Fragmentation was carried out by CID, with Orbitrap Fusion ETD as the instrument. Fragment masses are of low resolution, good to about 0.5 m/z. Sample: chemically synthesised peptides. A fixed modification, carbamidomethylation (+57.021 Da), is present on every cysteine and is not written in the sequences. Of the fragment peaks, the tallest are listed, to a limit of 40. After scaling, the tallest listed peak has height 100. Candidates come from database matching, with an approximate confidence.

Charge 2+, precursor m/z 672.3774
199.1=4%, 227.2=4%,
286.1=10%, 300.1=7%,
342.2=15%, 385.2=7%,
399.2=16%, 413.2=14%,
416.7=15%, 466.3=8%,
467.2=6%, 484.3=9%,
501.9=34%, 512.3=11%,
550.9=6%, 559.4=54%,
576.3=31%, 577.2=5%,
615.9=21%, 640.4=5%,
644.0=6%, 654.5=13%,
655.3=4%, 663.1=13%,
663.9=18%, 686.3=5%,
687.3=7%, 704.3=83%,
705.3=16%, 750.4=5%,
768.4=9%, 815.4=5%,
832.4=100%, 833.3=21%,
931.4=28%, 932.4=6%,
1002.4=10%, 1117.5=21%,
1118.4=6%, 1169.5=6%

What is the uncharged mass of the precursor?
1342.740 Da, i.e. (m/z − 1.00728) × 2.

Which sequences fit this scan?
LLDAVKQCQIR (0.99)

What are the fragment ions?
ion	m/z
y6	832.4
y5	704.3
y9(2+)	559.4
y8(2+)	501.9
y4	576.3
y7	931.4
y10(2+)	615.9
y6 M+1	833.3
y9	1117.5
y5 M+1	705.3
y3-17	399.2
b3	342.2
y6(2+)	416.7
b4	413.2
parent-18(2+)	663.1
b5	512.3
y8	1002.4
a5	484.3
b7	768.4
y7(2+)	466.3
y5-17	687.3
a4	385.2
b10	1169.5
y7 M+1	932.4
y9 M+1	1118.4
y4 M+1	577.2
b6	640.4
y6-17	815.4
y5-18	686.3
b7-18	750.4
b2	227.2
a2	199.1